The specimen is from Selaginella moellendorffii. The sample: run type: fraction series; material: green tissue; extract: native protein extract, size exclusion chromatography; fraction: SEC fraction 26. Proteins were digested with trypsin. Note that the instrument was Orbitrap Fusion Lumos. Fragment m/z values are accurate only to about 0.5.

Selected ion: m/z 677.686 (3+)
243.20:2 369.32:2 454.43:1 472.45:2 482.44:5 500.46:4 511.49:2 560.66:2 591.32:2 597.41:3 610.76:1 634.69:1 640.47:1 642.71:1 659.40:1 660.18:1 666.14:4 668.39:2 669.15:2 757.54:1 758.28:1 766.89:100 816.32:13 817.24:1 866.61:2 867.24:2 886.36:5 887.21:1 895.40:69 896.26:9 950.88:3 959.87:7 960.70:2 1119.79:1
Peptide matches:
* IEGTVPVTDGTWHHVAGVR - very likely
PTMs: none
Chemical formula: C90H139N27O27
Monoisotopic mass: 2030.0334 Da
Explained intensity: 79%
Protein: LamG-like jellyroll fold domain-containing protein (SELMODRAFT_443264, D8RZZ1)
Residues: 153-171
Fragment ions: y14^2 at 766.89, y17^2 at 895.40, y15^2 at 816.32, y18^2 at 959.87, b5-18 at 482.44, b5 at 500.46, b6 at 597.41